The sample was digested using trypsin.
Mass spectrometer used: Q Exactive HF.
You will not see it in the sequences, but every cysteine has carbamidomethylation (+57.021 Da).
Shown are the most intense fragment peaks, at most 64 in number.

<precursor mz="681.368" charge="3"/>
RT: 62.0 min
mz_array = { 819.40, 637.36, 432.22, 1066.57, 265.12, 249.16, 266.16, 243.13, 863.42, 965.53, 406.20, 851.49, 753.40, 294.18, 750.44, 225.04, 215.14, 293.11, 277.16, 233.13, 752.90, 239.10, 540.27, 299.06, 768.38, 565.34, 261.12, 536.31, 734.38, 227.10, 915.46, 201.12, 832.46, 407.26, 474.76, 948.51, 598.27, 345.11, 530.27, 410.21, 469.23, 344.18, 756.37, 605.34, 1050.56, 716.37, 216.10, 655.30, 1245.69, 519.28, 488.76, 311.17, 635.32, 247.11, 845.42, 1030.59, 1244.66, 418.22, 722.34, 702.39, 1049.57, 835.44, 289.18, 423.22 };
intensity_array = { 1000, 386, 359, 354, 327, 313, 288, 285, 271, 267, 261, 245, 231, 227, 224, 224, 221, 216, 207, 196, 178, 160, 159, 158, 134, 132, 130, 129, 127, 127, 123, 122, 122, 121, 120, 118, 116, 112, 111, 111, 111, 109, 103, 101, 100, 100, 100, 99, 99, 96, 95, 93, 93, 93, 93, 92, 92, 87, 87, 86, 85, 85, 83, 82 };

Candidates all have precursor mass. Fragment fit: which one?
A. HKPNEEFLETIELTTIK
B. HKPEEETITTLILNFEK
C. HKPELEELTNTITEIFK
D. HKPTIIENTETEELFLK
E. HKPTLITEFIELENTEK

(C)
The matched b and y ions number 1 for A, 2 for B, 14 for C, 3 for D and 2 for E.

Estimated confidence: near certain
Peak identities:
266.16	b_2+
277.16	y_2-NH3+
294.18	y_2+
344.18	internal ELT
407.26	y_3+
423.22	b_7-H2O++
432.22	b_7++
469.23	internal PELE
488.76	b_8++
519.28	y_4-NH3+
530.27	b_9-H2O++
536.31	y_4+
598.27	internal PELEE
605.34	b_5+
637.36	y_5+
716.37	b_6-H2O+
734.38	b_6+
750.44	y_6+
845.42	b_7-H2O+
851.49	y_7+
863.42	b_7+
948.51	y_8-NH3+
965.53	y_8+
1066.57	y_9+